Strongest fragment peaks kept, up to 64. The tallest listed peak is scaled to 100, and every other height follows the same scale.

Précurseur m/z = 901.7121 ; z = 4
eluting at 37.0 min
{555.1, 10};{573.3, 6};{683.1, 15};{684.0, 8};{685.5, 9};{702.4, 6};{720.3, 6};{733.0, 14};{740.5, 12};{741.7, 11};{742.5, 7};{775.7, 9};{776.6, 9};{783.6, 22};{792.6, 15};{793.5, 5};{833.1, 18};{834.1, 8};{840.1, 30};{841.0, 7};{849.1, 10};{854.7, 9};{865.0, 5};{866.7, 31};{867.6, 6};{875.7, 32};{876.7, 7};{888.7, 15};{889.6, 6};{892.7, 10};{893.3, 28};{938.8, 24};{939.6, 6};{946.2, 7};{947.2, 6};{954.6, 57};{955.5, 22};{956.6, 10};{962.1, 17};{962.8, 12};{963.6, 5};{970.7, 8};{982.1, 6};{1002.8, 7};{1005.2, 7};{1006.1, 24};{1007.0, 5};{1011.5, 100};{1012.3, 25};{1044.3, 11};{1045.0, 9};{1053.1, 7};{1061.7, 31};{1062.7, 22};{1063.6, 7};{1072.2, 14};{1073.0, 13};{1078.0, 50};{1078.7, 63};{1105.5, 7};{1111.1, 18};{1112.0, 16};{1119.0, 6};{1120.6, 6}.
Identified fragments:
* 1011.5 = y18++ or y28+++
* 954.6 = y8 or y17++
* 1078.0 = y30+++
* 1061.7 = y19++
* 840.1 = b17-H2O++
* 833.1 = y15++
* 792.6 = b16++
* 683.1 = y12++
* 849.1 = b17++
* 685.5 = b14++ or y6-NH3
* 970.7 = b19++
* 720.3 = b7
* 573.3 = b6
* 1120.6 = b22++
Top hit: DGTVTVFAPHTTAAITINENADPDVVHDMLIGLR [99%]
PTMs: none
Molecular formula: C157H251N43O52S
Calculated monoisotopic mass: 3602.8039 Da
Share of listed intensity explained: 36%
Bonds covered: 8 of 33
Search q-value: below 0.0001
Stretches of unproven order: D1-V4, T5-V6, A8-I15, N18-E19, N20-D22, P23-R34

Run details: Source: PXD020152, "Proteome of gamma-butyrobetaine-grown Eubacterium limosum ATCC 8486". Sample from Eubacterium limosum. The sample: strain: ATCC 8486; genome: CP019962.1; material: cells; treatment: gamma-butyrobetaine as growth substrate; dose: 50 mM; medium: defined anaerobic low salt medium. Digestion was done with trypsin. Instrument: Orbitrap Fusion. Fragments were measured at unit resolution, so match them within 0.5 m/z.